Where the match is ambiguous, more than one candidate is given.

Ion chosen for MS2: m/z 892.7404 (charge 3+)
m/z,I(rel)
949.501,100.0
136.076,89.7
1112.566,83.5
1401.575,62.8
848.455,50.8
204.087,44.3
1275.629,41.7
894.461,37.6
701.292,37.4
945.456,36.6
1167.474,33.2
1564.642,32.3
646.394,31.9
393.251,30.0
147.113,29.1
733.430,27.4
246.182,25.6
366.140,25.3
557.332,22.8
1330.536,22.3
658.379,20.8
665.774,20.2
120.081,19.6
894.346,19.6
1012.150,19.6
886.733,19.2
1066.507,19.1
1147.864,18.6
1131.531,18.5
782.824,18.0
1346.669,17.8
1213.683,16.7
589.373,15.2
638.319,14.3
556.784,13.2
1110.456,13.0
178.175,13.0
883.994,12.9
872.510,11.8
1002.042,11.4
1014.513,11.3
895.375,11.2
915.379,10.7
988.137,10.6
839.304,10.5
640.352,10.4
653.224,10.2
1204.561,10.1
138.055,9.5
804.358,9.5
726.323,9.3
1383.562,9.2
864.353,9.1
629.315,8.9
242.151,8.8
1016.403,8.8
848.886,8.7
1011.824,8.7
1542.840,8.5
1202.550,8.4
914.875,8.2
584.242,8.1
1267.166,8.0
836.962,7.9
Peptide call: AFGSSGGGC[Carbamidomethyl]ISEGYAYYTDSGPVFVK [0.99]
Elemental formula: C120H170N28O40S | Monoisotopic mass: 2675.1850 Da | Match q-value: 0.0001 | Protein: Fructosamine-3-kinase (Fn3k, Q9ER35) | Order taken from the database: A1-E12, P22-V23
Peak labels: 120.081: immonium F; 136.076: immonium Y; 147.113: y1+; 246.182: y2+; 393.251: y3+; 556.784: y10++; 589.373: y5+; 629.315: y11-H2O++; 638.319: y11++; 646.394: y6+; 733.430: y7+; 848.455: y8+; 886.733: p-H2O+++; 949.501: y9+; 1110.456: b12+; 1112.566: y10+; 1167.474: b13+; 1275.629: y11+; 1330.536: b14+; 1346.669: y12+; 1383.562: b15-H2O+; 1401.575: b15+; 1564.642: b16+

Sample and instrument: Experimental condition: organism: Mus musculus; material: brain; treatment: hexosaminidase. The sample was digested using trypsin. Spectra were recorded on Orbitrap Fusion Lumos using HCD fragmentation.